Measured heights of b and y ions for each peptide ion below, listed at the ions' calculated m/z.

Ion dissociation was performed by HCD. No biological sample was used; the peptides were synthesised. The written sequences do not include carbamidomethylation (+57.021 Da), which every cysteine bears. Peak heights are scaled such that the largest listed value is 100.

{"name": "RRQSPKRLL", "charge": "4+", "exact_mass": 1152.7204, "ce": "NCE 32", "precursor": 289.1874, "MZ": [625.353, 529.382, 401.287, 377.228, 341.549, 333.214, 313.721, 313.210, 303.854, 264.654, 245.186, 221.138, 157.108, 132.102], "rel": [6, 44, 83, 53, 2, 4, 5, 29, 50, 100, 9, 57, 55, 19], "annotation": ["b5", "y4", "y3", "b6++", "b8+++", "y8+++", "y5++", "b2", "b7+++", "b4++", "y2", "b3++", "b2++", "y1"]}

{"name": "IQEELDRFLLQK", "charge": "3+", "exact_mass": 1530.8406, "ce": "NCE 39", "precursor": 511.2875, "MZ": [1161.663, 1144.600, 1032.620, 1031.516, 919.536, 804.509, 709.886, 693.375, 648.408, 645.856, 581.335, 516.814, 501.340, 460.272, 402.758, 388.255, 275.171, 242.150, 147.113], "rel": [15, 36, 14, 18, 14, 15, 10, 15, 7, 26, 18, 12, 8, 8, 14, 31, 46, 71, 100], "annotation": ["y9", "b9", "y8", "b8", "y7", "y6", "y11++", "b11++", "y5", "y10++", "y9++", "y8++", "y4", "y7++", "y6++", "y3", "y2", "b2", "y1"]}

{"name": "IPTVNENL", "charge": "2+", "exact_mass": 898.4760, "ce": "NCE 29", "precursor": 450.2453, "MZ": [786.399, 768.389, 689.346, 654.346, 246.145, 132.102], "rel": [38, 25, 29, 85, 100, 27], "annotation": ["y7", "b7", "y6", "b6", "y2", "y1"]}

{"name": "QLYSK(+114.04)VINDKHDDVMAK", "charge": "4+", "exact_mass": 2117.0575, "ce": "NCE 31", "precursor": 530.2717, "MZ": [943.467, 857.433, 815.372, 813.917, 692.848, 678.313, 664.007, 643.314, 634.312, 626.312, 586.772, 571.958, 563.286, 542.947, 529.750, 492.245, 472.237, 462.234, 448.259, 429.212, 405.213, 367.695, 349.190, 242.150, 218.150, 147.113], "rel": [6, 10, 22, 7, 40, 13, 7, 100, 5, 26, 71, 16, 10, 10, 10, 11, 20, 3, 11, 5, 4, 3, 9, 8, 18, 25], "annotation": ["y8", "y14++", "y7", "y13++", "y12++", "y6", "y16+++", "y11++", "b15+++", "y15+++", "y10++", "y14+++", "y5", "y13+++", "y9++", "b4", "y8++", "y12+++", "y4", "y11+++", "b3", "b5++", "y3", "b2", "y2", "y1"]}

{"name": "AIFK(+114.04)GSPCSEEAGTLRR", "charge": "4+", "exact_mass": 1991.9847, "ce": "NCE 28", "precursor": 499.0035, "MZ": [831.893, 831.405, 718.388, 710.336, 681.825, 638.309, 603.628, 589.783, 574.335, 554.606, 509.767, 466.251, 454.886, 425.875, 401.730, 337.209, 185.128, 175.119], "rel": [3, 5, 2, 63, 6, 28, 100, 12, 1, 20, 17, 3, 1, 22, 4, 3, 12, 2], "annotation": ["b15++", "y14++", "b6", "y13++", "y12++", "y11++", "y15+++", "y10++", "b4", "y14+++", "y9++", "y8++", "y12+++", "y11+++", "y7++", "y6++", "b2", "y1"]}

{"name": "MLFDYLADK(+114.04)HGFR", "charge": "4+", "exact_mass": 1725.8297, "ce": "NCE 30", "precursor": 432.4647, "MZ": [1057.554, 944.470, 873.433, 758.406, 741.860, 670.291, 668.326, 610.812, 529.281, 516.268, 507.227, 472.738, 437.220, 379.706, 379.209, 353.189, 322.187, 258.638, 245.132, 175.119], "rel": [4, 16, 11, 9, 10, 5, 30, 22, 33, 34, 16, 100, 26, 30, 31, 1, 5, 5, 18, 7], "annotation": ["y8", "y7", "y6", "y5", "y11++", "b5", "y10++", "y9++", "y8++", "y4", "b4", "y7++", "y6++", "y5++", "y3", "y8+++", "y2", "y4++", "b2", "y1"]}

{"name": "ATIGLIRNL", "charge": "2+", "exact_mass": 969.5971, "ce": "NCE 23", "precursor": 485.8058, "MZ": [839.510, 798.520, 725.467, 685.436, 628.414, 569.366, 515.330, 456.282, 450.287, 420.259, 402.246, 399.763, 343.198, 314.711, 286.176, 246.145, 173.092, 132.102], "rel": [2, 34, 5, 100, 19, 2, 42, 8, 6, 3, 18, 61, 12, 2, 2, 4, 24, 2], "annotation": ["b8", "y7", "b7", "y6", "y5", "b6", "y4", "b5", "y8++", "b8++", "y3", "y7++", "b4", "y5++", "b3", "y2", "b2", "y1"]}

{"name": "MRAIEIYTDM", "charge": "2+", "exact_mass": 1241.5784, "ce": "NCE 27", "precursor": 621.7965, "MZ": [1093.535, 978.508, 877.460, 714.397, 642.280, 601.313, 547.271, 529.196, 489.758, 472.270, 439.234, 366.133, 357.702, 288.149, 265.085, 150.058], "rel": [51, 48, 83, 100, 2, 46, 3, 12, 9, 13, 4, 20, 4, 2, 63, 38], "annotation": ["b9", "b8", "b7", "b6", "y5", "b5", "b9++", "y4", "b8++", "b4", "b7++", "y3", "b6++", "b2", "y2", "y1"]}

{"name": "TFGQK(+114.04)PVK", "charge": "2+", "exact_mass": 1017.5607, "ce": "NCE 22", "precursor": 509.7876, "MZ": [917.520, 872.462, 770.452, 713.430, 676.341, 585.372, 459.264, 434.203, 385.730, 343.234, 306.145, 249.123, 147.113], "rel": [2, 11, 100, 6, 8, 10, 16, 3, 11, 14, 4, 32, 7], "annotation": ["y7", "b7", "y6", "y5", "b5", "y4", "y7++", "b4", "y6++", "y3", "b3", "b2", "y1"]}